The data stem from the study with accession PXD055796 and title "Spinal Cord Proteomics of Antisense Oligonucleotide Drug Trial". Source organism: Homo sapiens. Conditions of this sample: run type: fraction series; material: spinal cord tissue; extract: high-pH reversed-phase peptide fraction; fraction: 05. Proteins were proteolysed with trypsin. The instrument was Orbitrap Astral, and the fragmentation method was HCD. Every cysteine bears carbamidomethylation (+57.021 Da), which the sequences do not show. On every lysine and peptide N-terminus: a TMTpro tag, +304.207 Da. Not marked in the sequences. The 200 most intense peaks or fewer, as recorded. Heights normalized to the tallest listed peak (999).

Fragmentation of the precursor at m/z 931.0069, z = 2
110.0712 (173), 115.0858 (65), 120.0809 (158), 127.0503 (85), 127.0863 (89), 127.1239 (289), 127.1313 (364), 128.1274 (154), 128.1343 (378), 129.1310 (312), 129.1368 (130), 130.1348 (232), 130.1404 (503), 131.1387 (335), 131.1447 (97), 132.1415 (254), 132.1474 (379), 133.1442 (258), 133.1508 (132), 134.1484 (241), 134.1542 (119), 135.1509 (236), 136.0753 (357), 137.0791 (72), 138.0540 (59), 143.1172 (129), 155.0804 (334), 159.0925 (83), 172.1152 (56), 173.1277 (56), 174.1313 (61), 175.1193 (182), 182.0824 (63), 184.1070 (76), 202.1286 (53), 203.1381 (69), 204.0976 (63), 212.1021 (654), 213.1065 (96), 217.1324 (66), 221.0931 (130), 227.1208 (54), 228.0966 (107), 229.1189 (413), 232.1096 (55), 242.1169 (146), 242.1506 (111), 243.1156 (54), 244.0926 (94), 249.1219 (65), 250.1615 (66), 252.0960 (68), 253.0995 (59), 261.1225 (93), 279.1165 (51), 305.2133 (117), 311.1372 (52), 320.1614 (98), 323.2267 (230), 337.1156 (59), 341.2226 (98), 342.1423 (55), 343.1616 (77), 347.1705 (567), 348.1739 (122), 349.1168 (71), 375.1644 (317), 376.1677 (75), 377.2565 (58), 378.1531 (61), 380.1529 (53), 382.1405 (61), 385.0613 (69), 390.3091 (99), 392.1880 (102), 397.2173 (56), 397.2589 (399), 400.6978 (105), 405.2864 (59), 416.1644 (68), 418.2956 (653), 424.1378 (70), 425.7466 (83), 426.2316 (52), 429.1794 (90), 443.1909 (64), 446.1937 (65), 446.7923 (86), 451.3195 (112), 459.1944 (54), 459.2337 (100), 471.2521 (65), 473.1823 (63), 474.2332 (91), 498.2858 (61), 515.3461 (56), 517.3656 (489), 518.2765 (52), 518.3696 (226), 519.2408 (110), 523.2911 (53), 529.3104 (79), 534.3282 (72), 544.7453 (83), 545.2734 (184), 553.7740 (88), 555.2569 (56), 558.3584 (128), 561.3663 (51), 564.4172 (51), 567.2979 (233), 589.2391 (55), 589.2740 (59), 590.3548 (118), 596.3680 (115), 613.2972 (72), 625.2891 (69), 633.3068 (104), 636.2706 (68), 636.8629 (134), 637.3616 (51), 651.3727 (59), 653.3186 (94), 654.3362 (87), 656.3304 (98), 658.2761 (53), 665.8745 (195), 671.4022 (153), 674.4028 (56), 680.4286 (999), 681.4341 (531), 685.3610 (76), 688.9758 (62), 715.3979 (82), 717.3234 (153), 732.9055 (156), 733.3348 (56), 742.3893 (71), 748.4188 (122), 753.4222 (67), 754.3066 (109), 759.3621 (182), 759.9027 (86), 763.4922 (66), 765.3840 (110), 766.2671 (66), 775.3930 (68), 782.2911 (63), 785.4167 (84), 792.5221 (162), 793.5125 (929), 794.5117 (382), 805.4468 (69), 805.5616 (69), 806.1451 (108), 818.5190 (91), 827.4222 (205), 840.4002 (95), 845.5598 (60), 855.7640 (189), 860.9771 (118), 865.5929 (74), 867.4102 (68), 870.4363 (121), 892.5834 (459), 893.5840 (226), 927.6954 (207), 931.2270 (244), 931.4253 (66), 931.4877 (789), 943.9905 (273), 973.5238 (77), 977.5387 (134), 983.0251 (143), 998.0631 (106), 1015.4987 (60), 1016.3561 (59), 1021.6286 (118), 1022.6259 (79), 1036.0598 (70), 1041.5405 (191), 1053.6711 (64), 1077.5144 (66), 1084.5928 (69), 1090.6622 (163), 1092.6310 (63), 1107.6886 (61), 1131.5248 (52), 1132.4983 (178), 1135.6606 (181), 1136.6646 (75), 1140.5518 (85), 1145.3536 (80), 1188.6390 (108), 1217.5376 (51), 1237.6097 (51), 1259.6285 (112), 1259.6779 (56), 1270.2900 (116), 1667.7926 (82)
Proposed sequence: LVYLVENPGGYVAY
Conf.: 99%
Molecular formula: C83[13C]7H134N16[15N]2O24 | Theoretical neutral mass: 1859.9994 Da | Precursor neutral mass: 1859.999 Da | Specificity: one end was not made by the enzyme | Residues whose order the peaks leave open: P8-A13
Fragment matches:
ion	m/z
reporter ion	127.12
reporter ion	127.13
reporter ion	128.13
reporter ion	128.13
reporter ion	129.13
reporter ion	129.14
reporter ion	130.13
reporter ion	130.14
reporter ion	131.14
reporter ion	131.14
reporter ion	132.14
reporter ion	132.15
reporter ion	133.14
reporter ion	133.15
reporter ion	134.15
reporter ion	134.15
reporter ion	135.15
immonium Y	136.08
immonium Y isotope	137.08
y1	182.08
PGG internal	212.10
PGG internal isotope	213.11
tag ion	305.21
GYV internal	320.16
VEN internal	343.16
PGGY internal	375.16
PGGY internal isotope	376.17
a1	390.31
b1	418.30
PGGYV internal	474.23
b2	517.37
b2 isotope	518.37
PGGYVA internal	545.27
b3	680.43
b3 isotope	681.43
b4	793.51
b4 isotope	794.51
y8	840.40
b5	892.58
b5 isotope	893.58
b6	1021.63
b6 isotope	1022.63
b7	1135.66
b7 isotope	1136.66